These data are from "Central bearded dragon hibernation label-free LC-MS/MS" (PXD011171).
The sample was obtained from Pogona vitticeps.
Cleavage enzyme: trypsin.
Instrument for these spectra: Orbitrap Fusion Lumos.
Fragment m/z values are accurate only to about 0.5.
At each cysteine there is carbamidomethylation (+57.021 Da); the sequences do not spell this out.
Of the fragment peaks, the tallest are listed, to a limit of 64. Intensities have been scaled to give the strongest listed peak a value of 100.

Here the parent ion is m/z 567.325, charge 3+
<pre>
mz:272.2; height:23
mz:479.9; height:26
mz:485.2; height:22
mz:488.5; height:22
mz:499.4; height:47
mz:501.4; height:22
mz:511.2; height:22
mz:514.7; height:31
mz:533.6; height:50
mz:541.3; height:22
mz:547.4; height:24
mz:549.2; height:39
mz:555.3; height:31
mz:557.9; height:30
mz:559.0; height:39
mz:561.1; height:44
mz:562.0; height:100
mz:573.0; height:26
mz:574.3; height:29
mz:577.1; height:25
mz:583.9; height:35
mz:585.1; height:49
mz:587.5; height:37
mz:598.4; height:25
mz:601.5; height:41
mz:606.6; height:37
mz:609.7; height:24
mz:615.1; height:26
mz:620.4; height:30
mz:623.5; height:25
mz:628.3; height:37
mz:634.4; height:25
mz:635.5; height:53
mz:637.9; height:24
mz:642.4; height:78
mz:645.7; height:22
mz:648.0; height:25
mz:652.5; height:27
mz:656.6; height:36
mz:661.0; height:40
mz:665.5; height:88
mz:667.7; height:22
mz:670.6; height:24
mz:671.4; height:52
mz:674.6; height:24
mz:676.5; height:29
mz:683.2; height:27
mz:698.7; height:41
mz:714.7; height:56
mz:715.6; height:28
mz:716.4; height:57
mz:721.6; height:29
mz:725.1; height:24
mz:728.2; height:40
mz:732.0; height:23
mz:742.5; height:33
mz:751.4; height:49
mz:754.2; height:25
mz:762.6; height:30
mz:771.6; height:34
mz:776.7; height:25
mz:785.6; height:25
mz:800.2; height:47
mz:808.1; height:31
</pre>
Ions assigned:
m/z 488.5: y4
m/z 587.5: y5
m/z 716.4: y6
m/z 479.9: y8^2+
m/z 573.0: y10^2+
m/z 601.5: y11^2+
m/z 665.5: y12^2+
m/z 771.6: y14^2+
m/z 800.2: y15^2+
m/z 272.2: b3
m/z 499.4: b5
m/z 742.5: b8
m/z 671.4: b13^2+
m/z 728.2: b14^2+
Likeliest peptide: TGLVKGGENKEVELVK
Match confidence: 0.99
Molecular formula: C74H130N20O25
Share of listed intensity explained: 26%
Source protein: Pyruvate kinase (PKLR, A0ABM5F3M8)
Protein's organism: Pogona vitticeps
Neutral mass: 1698.953 Da